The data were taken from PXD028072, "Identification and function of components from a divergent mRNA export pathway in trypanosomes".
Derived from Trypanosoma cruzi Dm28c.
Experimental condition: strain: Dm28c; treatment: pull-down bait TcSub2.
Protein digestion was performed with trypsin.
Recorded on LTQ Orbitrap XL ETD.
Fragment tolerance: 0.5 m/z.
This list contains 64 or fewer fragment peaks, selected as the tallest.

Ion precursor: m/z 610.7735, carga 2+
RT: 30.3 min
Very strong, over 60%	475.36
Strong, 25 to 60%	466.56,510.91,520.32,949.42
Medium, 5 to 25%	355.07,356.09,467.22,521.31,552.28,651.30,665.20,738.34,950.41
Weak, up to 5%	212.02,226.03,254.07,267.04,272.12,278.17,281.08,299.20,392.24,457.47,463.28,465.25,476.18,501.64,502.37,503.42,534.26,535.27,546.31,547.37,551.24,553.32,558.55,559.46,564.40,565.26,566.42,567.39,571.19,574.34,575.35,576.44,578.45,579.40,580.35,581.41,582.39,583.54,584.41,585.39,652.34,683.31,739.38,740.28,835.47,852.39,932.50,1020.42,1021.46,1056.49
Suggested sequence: EAAPNSMGANMK [99%]
Mods: none
Monoisotopic mass: 1219.5325 Da
Mass error: -0.1 ppm
Intensity explained: 64%
Bonds covered: 9 of 11
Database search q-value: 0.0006
Precursor neutral mass: 1219.532 Da
Residues whose order the peaks leave open: E1-A2, M11-K12
Matched peaks: y9++ 475.36, y10++ 510.91, y9+ 949.42, y5+ 520.32, y7+ 738.34, y9+ 13C 950.41, y6+ 651.30, b6-H2O+ 552.28, y5+ 13C 521.31, y8+ 852.39, y6+ 13C 652.34, y3+ 392.24, y7+ 13C 739.38, y10+ 1020.42, b3+ 272.12, y4+ 463.28, y10+ 13C 1021.46, b5-H2O+ 465.25, y2+ 278.17